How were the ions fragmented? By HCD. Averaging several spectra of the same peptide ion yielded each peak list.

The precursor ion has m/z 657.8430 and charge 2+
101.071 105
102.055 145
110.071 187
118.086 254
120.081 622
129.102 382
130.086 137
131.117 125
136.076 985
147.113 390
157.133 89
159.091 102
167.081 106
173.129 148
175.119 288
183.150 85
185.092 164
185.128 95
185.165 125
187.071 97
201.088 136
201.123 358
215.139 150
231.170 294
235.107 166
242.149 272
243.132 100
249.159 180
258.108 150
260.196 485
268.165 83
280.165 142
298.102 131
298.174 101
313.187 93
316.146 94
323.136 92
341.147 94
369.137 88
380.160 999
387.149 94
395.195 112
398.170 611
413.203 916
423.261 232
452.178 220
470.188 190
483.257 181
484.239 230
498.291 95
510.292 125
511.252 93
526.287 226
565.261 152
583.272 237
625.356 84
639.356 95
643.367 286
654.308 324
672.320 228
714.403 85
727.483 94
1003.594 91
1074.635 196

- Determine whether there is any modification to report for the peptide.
  None to report.

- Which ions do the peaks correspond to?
  y1 118.086, y2 231.170, y6 643.367, y7 714.403, b2 187.071, b4 387.149, b7 672.320, y6-18 625.356, b3-18 298.102, b4-18 369.137, b5-18 470.188, b6-18 583.272, b7-18 654.308, a1 102.055

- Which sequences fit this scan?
  EGEATLAPSLDLV
Match probability: 99%
Also possible: none close

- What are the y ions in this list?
  y1, y2, y6 and y7.

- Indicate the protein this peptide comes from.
  Alkyl hydroperoxide reductase C (ahpC, P0AE08), residues 172 to 184.

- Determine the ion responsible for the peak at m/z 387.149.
  The peak at m/z 387.149 comes from b4, that is, the first 4 residues (EGEA), charge 1+.

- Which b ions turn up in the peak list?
  b2, b4 and b7.